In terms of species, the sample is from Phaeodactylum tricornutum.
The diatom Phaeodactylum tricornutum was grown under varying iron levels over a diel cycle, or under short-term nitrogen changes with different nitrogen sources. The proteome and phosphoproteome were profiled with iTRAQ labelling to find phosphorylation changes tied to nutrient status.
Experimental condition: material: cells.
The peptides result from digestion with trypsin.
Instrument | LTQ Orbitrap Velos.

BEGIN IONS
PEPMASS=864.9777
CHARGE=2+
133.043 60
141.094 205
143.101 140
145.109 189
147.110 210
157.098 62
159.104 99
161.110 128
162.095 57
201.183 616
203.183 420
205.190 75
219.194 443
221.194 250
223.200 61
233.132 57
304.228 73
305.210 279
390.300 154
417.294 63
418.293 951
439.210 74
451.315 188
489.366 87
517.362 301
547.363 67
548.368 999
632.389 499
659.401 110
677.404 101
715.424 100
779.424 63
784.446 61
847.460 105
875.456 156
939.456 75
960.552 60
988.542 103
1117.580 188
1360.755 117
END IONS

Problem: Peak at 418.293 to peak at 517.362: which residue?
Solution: That is a gap of 99.069, so it matches valine (V) (residue mass 99.068).

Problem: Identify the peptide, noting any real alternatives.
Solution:
- (itraq8)-LVDM(ox)C(cam)IEPK(itraq8): 0.99

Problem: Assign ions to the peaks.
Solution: 133.043 [Imm-C(cam)]; 305.210 [whole tag]; 390.300 [a1]; 418.293 [b1]; 451.315 [y1]; 489.366 [a2]; 517.362 [b2]; 548.368 [y2]; 632.389 [b3]; 659.401 [y3-18]; 677.404 [y3]; 715.424 [b4-64]; 779.424 [b4]; 875.456 [b5-64]; 939.456 [b5]; 988.542 [b6-64]; 1117.580 [b7-64]

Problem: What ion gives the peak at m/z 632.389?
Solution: Ion b3 is the peak at m/z 632.389: the first 3 residues (LVD), charge 1+.

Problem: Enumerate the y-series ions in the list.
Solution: y1, y2 and y3.

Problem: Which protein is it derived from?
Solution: Oxygen-evolving enhancer protein 1 (PsbO, Q84XB9), residues 101 to 109 (other genes whose proteins hold it: 1).